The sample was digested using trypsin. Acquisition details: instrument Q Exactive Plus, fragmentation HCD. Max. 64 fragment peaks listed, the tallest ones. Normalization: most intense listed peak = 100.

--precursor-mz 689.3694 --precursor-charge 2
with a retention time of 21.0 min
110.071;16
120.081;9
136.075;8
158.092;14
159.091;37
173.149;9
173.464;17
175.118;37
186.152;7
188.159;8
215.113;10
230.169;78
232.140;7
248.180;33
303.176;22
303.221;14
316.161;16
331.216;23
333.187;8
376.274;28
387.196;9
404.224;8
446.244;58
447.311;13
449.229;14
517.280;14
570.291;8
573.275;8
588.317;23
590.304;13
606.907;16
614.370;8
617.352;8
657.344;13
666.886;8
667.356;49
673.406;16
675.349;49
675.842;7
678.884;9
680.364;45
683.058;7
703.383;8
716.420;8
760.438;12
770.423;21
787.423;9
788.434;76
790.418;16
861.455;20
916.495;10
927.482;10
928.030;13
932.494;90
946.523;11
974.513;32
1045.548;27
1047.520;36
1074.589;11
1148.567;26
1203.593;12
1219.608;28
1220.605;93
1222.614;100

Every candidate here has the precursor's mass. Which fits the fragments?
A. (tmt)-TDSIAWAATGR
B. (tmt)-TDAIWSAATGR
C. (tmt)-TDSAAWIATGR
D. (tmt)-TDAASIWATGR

It's D: (tmt)-TDAASIWATGR.

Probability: 99%
Peak labels: 158.092 = y1-NH3, 159.091 = imm W, 175.118 = y1, 215.113 = y2-NH3, 230.169 = cleaved tag, 232.140 = y2, 303.221 = a1, 316.161 = y3-NH3, 331.216 = b1, 333.187 = y3, 387.196 = y4-NH3, 404.224 = y4, 446.244 = b2, 517.280 = b3, 573.275 = y5-NH3, 588.317 = b4, 590.304 = y5, 657.344 = b5-H2O, 675.349 = b5, 680.364 = precursor-H2O++, 703.383 = y6, 760.438 = a6, 770.423 = b6-H2O, 788.434 = b6, 790.418 = y7, 861.455 = y8, 932.494 = y9, 946.523 = a7, 974.513 = b7, 1045.548 = b8, 1047.520 = y10